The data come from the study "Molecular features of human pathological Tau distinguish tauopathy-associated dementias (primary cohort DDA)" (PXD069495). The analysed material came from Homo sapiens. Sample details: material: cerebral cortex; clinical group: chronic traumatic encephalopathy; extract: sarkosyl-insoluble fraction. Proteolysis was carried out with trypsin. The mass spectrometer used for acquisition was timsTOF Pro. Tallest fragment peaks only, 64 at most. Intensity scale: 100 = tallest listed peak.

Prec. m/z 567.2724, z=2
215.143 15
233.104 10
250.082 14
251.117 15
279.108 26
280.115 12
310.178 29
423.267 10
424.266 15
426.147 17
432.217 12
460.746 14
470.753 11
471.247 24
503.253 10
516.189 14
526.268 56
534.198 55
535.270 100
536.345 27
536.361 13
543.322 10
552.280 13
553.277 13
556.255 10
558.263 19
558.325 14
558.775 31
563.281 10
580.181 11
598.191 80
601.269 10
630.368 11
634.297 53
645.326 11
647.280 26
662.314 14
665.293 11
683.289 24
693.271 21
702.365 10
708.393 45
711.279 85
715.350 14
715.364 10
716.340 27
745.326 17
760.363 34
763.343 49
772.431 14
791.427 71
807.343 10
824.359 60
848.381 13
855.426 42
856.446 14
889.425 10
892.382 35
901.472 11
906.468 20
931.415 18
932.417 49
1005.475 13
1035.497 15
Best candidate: no confident match
Measured neutral mass: 1132.530 Da